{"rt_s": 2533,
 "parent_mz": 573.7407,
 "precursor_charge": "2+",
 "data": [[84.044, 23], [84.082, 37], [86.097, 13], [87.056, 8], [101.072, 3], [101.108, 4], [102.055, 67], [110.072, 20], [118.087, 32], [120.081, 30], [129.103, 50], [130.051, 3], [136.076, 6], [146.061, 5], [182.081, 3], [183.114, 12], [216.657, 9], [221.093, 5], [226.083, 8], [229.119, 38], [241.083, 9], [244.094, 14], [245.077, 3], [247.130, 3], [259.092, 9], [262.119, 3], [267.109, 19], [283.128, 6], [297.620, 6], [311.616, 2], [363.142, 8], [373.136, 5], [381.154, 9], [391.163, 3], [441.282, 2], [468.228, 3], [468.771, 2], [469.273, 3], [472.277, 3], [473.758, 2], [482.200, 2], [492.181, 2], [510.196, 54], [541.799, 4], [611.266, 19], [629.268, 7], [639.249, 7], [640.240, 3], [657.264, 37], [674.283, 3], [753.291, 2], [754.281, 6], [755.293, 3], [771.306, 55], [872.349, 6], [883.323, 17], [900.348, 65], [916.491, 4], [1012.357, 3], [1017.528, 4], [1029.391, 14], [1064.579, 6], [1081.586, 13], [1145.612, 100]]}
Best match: HENEFNEEV
Chance of being right: 99%
Could also be: none found
Mods: none
Theoretical neutral mass: 1145.4625 Da
Explained intensity: 64%
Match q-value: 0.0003
Source protein: Plexin-C1 (PLXNC1, O60486)
Position in protein: 1511-1519
Organism: Homo sapiens
Order taken from the database: H1-E2
Fragment ions:
118.087  y1 +V
247.130  y2 +E
267.109  b2 +HE
381.154  b3 +N
510.196  b4 +E
657.264  b5 +F
771.306  b6 +N
900.348  b7 +E
1029.391  b8 +E
229.119  y2-H2O
363.142  b3-H2O
492.181  b4-H2O
639.249  b5-H2O
640.240  b5-NH3
753.291  b6-H2O
754.281  b6-NH3
883.323  b7-NH3
1012.357  b8-NH3
482.200  a4
629.268  a5
872.349  a7
226.083  EN-H2O internal
241.083  EE-H2O internal
244.094  EN internal
259.092  EE internal
262.119  FN internal
373.136  ENE internal
391.163  NEF internal
84.044  E-H2O immonium
87.056  N immonium
102.055  E immonium
110.072  H immonium
120.081  F immonium

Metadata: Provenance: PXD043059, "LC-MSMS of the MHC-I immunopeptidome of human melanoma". Sample source (organism): Homo sapiens. No protease step here; the peptides were measured undigested. Data acquired on orbitrap.